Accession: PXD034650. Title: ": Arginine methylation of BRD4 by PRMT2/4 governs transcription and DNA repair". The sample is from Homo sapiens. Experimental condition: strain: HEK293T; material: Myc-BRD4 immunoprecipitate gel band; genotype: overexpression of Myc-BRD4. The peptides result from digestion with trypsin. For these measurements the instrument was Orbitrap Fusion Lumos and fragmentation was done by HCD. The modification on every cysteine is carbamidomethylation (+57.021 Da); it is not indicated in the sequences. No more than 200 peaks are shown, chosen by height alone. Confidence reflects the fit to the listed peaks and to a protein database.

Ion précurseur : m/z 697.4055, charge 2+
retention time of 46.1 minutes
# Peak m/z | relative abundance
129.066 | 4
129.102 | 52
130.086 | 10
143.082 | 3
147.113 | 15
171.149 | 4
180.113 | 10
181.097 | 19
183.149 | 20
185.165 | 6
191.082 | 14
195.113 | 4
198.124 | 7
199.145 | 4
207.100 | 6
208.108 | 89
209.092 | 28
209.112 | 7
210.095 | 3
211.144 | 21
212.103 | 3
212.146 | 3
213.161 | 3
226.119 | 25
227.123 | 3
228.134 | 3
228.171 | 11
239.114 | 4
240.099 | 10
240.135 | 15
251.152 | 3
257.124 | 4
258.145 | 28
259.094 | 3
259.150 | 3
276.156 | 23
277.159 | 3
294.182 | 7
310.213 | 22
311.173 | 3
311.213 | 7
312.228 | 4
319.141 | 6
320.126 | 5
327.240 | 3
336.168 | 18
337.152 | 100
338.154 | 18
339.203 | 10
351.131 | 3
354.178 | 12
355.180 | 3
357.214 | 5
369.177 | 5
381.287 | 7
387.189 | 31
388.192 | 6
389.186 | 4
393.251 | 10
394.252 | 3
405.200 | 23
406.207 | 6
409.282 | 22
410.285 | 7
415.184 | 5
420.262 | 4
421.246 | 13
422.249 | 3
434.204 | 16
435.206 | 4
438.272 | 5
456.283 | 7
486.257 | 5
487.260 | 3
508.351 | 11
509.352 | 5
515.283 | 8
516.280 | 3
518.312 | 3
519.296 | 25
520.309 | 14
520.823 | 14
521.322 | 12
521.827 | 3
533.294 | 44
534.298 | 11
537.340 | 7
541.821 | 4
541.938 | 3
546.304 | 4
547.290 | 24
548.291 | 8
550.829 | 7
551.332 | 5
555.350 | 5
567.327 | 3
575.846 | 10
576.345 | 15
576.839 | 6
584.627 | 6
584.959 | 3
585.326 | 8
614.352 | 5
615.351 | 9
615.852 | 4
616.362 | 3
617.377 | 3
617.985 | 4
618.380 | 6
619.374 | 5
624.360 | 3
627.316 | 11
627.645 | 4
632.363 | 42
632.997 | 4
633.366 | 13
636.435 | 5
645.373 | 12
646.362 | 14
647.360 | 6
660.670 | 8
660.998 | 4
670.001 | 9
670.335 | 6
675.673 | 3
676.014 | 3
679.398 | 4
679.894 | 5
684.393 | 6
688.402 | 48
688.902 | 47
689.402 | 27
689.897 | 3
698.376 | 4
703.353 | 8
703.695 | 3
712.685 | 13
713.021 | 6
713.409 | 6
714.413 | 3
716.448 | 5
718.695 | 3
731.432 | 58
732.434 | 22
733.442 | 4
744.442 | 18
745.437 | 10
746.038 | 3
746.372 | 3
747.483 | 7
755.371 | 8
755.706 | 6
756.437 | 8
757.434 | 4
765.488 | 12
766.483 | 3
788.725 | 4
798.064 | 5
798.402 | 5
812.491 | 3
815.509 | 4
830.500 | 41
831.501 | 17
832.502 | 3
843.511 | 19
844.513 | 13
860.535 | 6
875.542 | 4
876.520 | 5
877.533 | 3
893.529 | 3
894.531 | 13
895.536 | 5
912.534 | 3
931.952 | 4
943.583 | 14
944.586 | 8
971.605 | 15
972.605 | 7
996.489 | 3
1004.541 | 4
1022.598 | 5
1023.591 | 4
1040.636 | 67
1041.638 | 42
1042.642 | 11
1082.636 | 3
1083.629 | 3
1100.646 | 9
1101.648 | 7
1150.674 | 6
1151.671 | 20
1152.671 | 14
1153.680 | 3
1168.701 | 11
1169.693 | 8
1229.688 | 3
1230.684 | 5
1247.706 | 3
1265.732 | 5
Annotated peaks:
- y1-H2O, 129.10
- y1-NH3, 130.09
- y1, 147.11
- int. VV-CO, 171.15
- int. PL-CO, 183.15
- int. LV-CO, 185.17
- a2, 198.12
- int. VV, 199.15
- b2-H2O, 208.11
- b2-NH3, 209.09
- b2-H2O 13C, 209.11
- b2-NH3 13C, 210.10
- int. PL, 211.14
- int. PL 13C, 212.15
- int. LV, 213.16
- b2, 226.12
- b2 13C, 227.12
- int. VK, 228.17
- y2-H2O, 258.15
- int. EE, 259.09
- y2-H2O 13C, 259.15
- y2, 276.16
- y2 13C, 277.16
- int. PLV, 310.21
- int. LVV, 312.23
- int. VVK, 327.24
- b3-H2O, 336.17
- b3-NH3, 337.15
- b3-NH3 13C, 338.15
- int. QPL, 339.20
- b3, 354.18
- b3 13C, 355.18
- y6-H2O++, 357.21
- y3-H2O, 387.19
- y3-H2O 13C, 388.19
- y3, 405.20
- y3 13C, 406.21
- int. PLVV, 409.28
- int. PLVV 13C, 410.29
- b4-NH3, 434.20
- b4-NH3 13C, 435.21
- int. QPLV, 438.27
- int. VVKE, 456.28
- int. VKEE, 486.26
- int. VKEE 13C, 487.26
- int. PLVVV, 508.35
- int. PLVVV 13C, 509.35
- y4-H2O, 515.28
- y9++, 520.82
- y9++ 13C, 521.32
- y9++ 13C2, 521.83
- y4, 533.29
- y4 13C, 534.30
- b5-H2O, 546.30
- b5-NH3, 547.29
- b5-NH3 13C, 548.29
- b10-H2O++, 550.83
- b10-H2O++ 13C, 551.33
- y10-H2O++, 575.85
- y5-H2O, 614.35
- b11-H2O++, 615.35
- b11-H2O++ 13C, 615.85
- b11++, 624.36
- y5, 632.36
- y5 13C, 633.37
- b6-H2O, 645.37
- b6-NH3, 646.36
- b6-NH3 13C, 647.36
- precursor-H2O++, 688.40
- precursor-H2O++ 13C, 688.90
- precursor-H2O++ 13C2, 689.40
- precursor-H2O++ 13C3, 689.90
- y6, 731.43
- y6 13C, 732.43
- y6 13C2, 733.44
- b7-H2O, 744.44
- y7-H2O, 812.49
- y7, 830.50
- y7 13C, 831.50
- y7 13C2, 832.50
- b8-H2O, 843.51
- b8-H2O 13C, 844.51
- y8, 943.58
- y8 13C, 944.59
- b9-H2O, 971.61
- b9-H2O 13C, 972.61
- y9, 1040.64
- y9 13C, 1041.64
- y9 13C2, 1042.64
- b10-H2O, 1100.65
- b10-H2O 13C, 1101.65
- y10-NH3, 1151.67
- y10-NH3 13C, 1152.67
- y10-NH3 13C2, 1153.68
- y10, 1168.70
- b11-H2O, 1229.69
- b11-NH3, 1230.68
- b11, 1247.71
Leading candidate: QPQPLVVVKEEK
Certainty: 0.99
Elemental formula: C63H108N16O19; Theoretical neutral mass: 1392.7977 Da; Mass error: -0.9 ppm; Intensity explained: 72%; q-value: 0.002; Protein match: Bromodomain-containing protein 4 (BRD4, O60885); Residues: 1103-1114; Organism: Homo sapiens; Order not fixed by the main ion series: Q1-P2